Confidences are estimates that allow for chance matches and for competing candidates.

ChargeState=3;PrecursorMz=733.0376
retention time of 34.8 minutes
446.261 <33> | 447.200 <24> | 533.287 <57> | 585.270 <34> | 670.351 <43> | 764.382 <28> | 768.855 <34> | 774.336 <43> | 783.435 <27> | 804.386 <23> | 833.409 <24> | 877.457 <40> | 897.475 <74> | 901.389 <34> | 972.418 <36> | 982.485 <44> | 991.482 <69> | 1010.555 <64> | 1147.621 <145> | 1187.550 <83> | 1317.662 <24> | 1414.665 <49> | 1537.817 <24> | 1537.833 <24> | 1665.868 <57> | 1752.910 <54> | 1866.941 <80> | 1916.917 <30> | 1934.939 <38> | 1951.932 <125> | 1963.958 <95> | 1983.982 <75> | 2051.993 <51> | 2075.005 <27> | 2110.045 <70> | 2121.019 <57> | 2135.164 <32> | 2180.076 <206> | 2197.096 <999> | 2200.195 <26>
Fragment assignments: y_4 (446.261) | y_5 (533.287) | b_10-H2O++ (585.270) | y_6 (670.351) | b_13++ (764.382) | b_7 (774.336) | y_7 (783.435) | y_8 (897.475) | y_17-H2O++ (982.485) | y_17++ (991.482) | y_9 (1010.555) | y_10 (1147.621) | b_10 (1187.550) | b_12 (1414.665) | y_13 (1537.817) | y_14 (1665.868) | y_15 (1752.910) | y_16 (1866.941) | b_17 (1951.932) | y_17-H2O (1963.958) | y_18 (2110.045) | precursor (2197.096)
Assignment: SKDNSQNYIHINIHSAEVK (prob. 0.99)
Modifications: none
Theoretical neutral mass: 2196.0923 Da
Precursor mass error: -0.6 ppm
Share of listed intensity explained: 74%
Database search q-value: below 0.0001
Order not fixed by the main ion series: Y8-I9, A16-E17, V18-K19

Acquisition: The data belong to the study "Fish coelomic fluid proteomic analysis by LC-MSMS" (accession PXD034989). Digest: trypsin. The data come from timsTOF Pro.